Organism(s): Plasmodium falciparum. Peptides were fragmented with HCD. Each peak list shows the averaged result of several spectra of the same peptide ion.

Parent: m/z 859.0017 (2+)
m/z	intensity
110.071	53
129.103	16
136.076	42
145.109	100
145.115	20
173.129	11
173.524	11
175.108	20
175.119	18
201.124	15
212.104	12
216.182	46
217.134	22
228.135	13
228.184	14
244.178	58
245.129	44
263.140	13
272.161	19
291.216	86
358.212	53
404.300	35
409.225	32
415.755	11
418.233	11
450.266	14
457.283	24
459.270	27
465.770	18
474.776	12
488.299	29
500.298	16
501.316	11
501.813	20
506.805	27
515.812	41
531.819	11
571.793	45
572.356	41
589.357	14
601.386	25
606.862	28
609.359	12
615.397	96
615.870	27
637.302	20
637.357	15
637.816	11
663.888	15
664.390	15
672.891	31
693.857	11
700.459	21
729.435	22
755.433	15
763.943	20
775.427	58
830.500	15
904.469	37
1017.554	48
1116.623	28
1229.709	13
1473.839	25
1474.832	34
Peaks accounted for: {"y1 +K(+144.10)": 291.216, "y2 +L": 404.300, "y4 +PN": 615.397, "y5 +C(+57.02)": 775.427, "y6 +E": 904.469, "y7 +L": 1017.554, "y8 +V": 1116.623, "y9 +L": 1229.709, "y11 +PF": 1473.839, "b1 +(+144.10)-V": 244.178, "b3 +PF": 488.299, "b4 +L": 601.386, "b5 +V": 700.459, "y3-NH3": 501.316, "a1": 216.182, "PFL internal": 358.212, "PFLV internal": 457.283, "whole tag": 145.109, "y11 M+1": 1474.832}
Matches: {"(+144.10)-VPFLVLEC(+57.02)PNLK(+144.10)": "99%"}
PTMs: an iTRAQ 4-plex tag on the N-terminus, carbamidomethylation on C8 and an iTRAQ 4-plex tag on K12 | Molecular formula: C75[13C]6H133N17[15N]2O19S | Theoretical neutral mass: 1715.9888 Da | Bonds covered: 9 of 11 | Residues the ladder does not order: P2-F3, P9-N10